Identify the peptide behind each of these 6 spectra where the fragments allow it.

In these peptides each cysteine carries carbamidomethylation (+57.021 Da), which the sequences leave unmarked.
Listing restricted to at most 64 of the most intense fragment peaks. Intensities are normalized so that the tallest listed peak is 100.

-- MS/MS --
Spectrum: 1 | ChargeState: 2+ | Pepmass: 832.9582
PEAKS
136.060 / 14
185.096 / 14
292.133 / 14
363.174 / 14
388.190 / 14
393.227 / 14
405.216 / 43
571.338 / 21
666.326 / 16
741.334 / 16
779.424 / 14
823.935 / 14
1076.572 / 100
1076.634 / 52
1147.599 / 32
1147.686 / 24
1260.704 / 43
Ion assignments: y3 at 393.227, y6 at 666.326, y10 at 1076.572, y12 at 1260.704, b2 at 292.133, b3 at 405.216, b3-NH3 at 388.190
Peptide: QYLIAPSILSADFAR (good)

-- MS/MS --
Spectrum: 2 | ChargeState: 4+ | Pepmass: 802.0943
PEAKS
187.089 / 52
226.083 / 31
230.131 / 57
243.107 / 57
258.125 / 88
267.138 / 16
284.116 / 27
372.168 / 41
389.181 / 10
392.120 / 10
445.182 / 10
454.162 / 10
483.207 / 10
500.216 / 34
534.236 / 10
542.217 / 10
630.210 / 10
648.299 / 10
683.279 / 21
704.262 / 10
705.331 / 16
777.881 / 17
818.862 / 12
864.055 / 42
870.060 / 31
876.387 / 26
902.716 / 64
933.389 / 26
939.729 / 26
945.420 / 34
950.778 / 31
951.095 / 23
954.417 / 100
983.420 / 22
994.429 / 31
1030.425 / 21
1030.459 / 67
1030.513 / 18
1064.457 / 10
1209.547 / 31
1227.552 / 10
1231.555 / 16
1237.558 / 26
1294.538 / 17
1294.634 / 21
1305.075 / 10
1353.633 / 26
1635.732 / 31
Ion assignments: y9 at 876.387, y11 at 1030.459, y26+++ at 902.716, y28+++ at 983.420, b2 at 258.125, b3 at 372.168, b24++ at 1294.538, a2 at 230.131
Peptide: AWNQPGNNGQDRDPWGS(ph)SKPGGNSEGNGNK (speculative); alternatively AWNQPGNNGQDRDPWGSS(ph)KPGGNSEGNGNK (speculative)
The peaks do not settle the modification site.

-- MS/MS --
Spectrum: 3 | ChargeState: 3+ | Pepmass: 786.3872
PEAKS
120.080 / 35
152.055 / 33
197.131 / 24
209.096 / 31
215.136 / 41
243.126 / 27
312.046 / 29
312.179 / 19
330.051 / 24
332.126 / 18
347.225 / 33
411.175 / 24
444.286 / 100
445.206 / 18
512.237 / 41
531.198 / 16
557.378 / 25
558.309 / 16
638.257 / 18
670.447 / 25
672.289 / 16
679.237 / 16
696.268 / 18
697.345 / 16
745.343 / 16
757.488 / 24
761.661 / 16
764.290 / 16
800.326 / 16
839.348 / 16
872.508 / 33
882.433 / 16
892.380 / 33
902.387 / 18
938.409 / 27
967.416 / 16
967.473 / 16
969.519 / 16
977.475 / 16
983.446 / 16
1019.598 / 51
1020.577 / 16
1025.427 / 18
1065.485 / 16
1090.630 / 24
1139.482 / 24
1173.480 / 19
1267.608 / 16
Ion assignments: y3 at 347.225, y4 at 444.286, y5 at 557.378, y6 at 670.447, y7 at 757.488, y8 at 872.508, y9 at 1019.598, y10 at 1090.630, b8 at 938.409, b9 at 1025.427, b10 at 1139.482, b5-H2O at 512.237, a2 at 215.136, Imm-F at 120.080
Peptide: EIDATCTFSNQAFDSLIPSLK (good)

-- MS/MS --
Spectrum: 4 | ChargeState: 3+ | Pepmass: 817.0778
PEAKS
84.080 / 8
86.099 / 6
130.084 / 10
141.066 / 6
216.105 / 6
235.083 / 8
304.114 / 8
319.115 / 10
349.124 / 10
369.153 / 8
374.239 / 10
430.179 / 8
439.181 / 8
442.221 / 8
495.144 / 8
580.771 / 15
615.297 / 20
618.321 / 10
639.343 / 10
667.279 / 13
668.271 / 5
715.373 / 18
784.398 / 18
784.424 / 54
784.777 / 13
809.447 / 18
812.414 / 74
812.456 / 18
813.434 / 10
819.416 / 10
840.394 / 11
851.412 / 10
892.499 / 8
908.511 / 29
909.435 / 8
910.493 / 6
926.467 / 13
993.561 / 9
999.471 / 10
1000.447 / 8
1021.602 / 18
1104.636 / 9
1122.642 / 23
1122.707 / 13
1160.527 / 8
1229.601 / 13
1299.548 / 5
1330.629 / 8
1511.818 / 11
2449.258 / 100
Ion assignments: y4 at 374.239, y6 at 618.321, y7 at 715.373, y8 at 812.414, y9 at 926.467, b7 at 639.343, b9 at 809.447, b10 at 908.511, b11 at 1021.602, b12 at 1122.642, b16++ at 819.416, y1-NH3 at 130.084, y9-NH3 at 909.435, y12-H3PO4 at 1229.601, y12-H3PO4++ at 615.297, y13-H3PO4 at 1330.629, b12-H2O at 1104.636, parent-H3PO4+++ at 784.424, int PPED at 439.181, Imm-K-NH3 at 84.080, Imm-L/I at 86.099
Peptide: KGGPLADGIVITPS(ph)HNPPEDGGIK (good)

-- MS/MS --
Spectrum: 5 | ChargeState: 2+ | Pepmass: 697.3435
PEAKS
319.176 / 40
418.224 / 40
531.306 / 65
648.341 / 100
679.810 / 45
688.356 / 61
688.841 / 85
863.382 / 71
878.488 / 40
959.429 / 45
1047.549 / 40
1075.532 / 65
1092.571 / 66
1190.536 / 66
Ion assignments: y4 at 418.224, y5 at 531.306, b9 at 1075.532, b10 at 1190.536, b8-H3PO4 at 878.488, b8-NH3 at 959.429, b10-H3PO4 at 1092.571, parent-H3PO4++ at 648.341
Peptide: NRSNT(ph)PILVDGK (fair); alternatively NRS(ph)NTPILVDGK (speculative)
The peaks do not settle the modification site.

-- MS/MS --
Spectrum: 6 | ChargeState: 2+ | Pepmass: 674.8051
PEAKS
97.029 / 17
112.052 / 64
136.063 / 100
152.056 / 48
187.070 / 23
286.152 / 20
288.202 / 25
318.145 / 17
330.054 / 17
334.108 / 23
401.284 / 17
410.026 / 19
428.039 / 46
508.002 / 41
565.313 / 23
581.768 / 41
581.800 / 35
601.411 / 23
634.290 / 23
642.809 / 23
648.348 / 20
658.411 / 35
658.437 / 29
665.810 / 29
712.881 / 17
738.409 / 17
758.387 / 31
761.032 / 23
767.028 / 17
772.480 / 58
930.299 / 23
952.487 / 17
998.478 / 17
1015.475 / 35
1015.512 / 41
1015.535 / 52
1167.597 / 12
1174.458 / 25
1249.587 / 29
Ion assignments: y2 at 288.202, y3 at 401.284, y5 at 601.411, y6 at 658.437, y7 at 772.480, y8 at 1015.512, y9++ at 581.768, b2 at 187.070, b3 at 334.108, y8-NH3 at 998.478, b8-H2O at 930.299, parent-CH4SO++ at 642.809
Peptide: DAM(ox)Y(ph)NGSLLIR (firm)

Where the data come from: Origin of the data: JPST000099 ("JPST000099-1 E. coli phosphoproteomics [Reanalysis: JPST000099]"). The biological material was derived from Escherichia coli. The peptides result from digestion with trypsin. Source instrument: TripleTOF 5600.